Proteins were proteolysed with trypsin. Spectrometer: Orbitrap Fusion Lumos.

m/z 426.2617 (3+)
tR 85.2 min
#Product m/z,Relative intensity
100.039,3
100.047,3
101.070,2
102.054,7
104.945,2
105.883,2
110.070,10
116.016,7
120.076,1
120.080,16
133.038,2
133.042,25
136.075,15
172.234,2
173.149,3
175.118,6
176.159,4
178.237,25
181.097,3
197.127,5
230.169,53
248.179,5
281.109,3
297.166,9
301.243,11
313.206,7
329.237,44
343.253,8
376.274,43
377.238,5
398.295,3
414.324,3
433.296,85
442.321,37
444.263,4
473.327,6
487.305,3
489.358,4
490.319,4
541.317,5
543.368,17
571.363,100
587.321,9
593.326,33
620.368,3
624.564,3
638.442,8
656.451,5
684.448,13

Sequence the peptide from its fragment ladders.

The precursor ion (m/z 426.2617, charge 3+) has a neutral mass of 1275.763 Da.

y series read C-terminus first; origin at water plus a proton (19.018):
y1 376.274: +357.256 = K(+229.16)
y2 433.296: +57.022 = G
y3 593.326: +160.030 = C(+57.02)
Delta mass, final y ion to intact peptide (MH+): 683.44 = unidentified residues

Stepping through the b ions from the N-terminus, beginning from a proton (1.007):
b1 329.237: +328.230 = V with the terminal +229.16
b2 442.321: +113.084 = L/I
b3 571.363: +129.042 = E
b4 684.448: +113.085 = L/I
What remains between the final b ion and the whole peptide (MH+, less water)? 574.31 = unidentified residues

Sequence matched: (tmt)-VLELC(cam)GK(tmt) (theoretical mass 1275.763 Da). Note that the steps do not separate L from I.

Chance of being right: 0.95
Identified fragments:
- immonium E, 102.05
- immonium C(cam), 133.04
- intact tag, 230.17
- y3(2+), 297.17
- a1, 301.24
- b1, 329.24
- y1, 376.27
- a2, 414.32
- y2, 433.30
- b2, 442.32
- a3, 543.37
- b3, 571.36
- y3, 593.33
- a4, 656.45
- b4, 684.45